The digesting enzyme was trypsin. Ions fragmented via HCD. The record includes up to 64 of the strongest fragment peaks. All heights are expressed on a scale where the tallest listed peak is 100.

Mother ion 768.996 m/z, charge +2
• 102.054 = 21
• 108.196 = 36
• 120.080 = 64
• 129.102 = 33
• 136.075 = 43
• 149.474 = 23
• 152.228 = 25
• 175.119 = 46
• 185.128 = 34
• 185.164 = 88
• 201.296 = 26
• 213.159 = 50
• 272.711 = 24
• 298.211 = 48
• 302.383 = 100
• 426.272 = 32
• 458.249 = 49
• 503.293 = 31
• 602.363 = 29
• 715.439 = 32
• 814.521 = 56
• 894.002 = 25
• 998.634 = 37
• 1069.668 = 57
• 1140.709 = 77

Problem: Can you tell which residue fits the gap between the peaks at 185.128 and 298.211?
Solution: The distance between the peaks is 113.083, which fits the residue mass of leucine or isoleucine (L/I), 113.084.

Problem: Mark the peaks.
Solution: {"y1 +R": 175.12, "y5": 503.29, "y6 +V": 602.36, "y7 +L": 715.44, "y8 +V": 814.52, "y10 +AL": 998.63, "y11 +A": 1069.67, "y12 +A": 1140.71, "b2 +LA": 185.13, "b3 +L": 298.21, "int. LV-CO": 185.16, "int. LV": 213.16}

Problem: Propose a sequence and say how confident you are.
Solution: LALVAAALVLVASGLR (0.99)

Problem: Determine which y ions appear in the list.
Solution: y1, y5, y6, y7, y8, y10, y11 and y12.

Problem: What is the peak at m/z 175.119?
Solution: The peak at m/z 175.119 is the ion y1, which here means the last residue (R), charge 1+.